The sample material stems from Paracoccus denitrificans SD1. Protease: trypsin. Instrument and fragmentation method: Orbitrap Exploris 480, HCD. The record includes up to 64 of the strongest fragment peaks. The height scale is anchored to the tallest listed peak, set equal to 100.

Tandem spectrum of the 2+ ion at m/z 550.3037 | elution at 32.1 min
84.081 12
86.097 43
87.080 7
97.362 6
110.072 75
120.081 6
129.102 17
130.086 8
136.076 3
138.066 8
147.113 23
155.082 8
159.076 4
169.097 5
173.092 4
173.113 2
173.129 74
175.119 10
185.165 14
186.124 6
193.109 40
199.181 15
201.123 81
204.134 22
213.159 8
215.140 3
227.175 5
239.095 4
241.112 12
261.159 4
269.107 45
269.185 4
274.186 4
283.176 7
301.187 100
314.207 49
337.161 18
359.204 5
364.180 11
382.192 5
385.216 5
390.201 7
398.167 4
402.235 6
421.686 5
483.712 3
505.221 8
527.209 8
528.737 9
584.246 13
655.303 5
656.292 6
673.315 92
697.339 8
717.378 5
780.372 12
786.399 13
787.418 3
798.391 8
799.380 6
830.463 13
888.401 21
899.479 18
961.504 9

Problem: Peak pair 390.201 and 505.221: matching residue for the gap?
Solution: The observed gap, 115.020, agrees with the residue mass of aspartate (D), 115.027.

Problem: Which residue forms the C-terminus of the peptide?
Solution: Lysine, i.e. K.

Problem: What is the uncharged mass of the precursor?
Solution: The expression (m/z − 1.00728) × 2 evaluates to 1098.593 Da.

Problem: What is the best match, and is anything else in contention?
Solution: TVLIPADNEK
Confidence: confident

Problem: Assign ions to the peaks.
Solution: 147.113 -> y_1+, 390.201 -> y_3+, 505.221 -> y_4+, 673.315 -> y_6+, 337.161 -> y_6++, 786.399 -> y_7+, 899.479 -> y_8+, 201.123 -> b_2+, 314.207 -> b_3+, 129.102 -> y_1-H2O+, 130.086 -> y_1-NH3+, 655.303 -> y_6-H2O+, 656.292 -> y_6-NH3+, 173.129 -> a_2+, 169.097 -> internal PA, 185.165 -> internal VL-CO, 199.181 -> internal LI-CO, 213.159 -> internal VL, 227.175 -> internal LI, 398.167 -> internal PADN, 527.209 -> internal PADNE, 84.081 -> imm(K-NH3), 86.097 -> imm(L/I)
Likely also present: HMLSDLTPGK (2+), giving 204.134 -> y_2+, 269.107 -> b_2+, 301.187 -> y_3+, 382.192 -> b_3+, 402.235 -> y_4+, 584.246 -> b_5+, 717.378 -> y_7+, 830.463 -> y_8+, 961.504 -> y_9+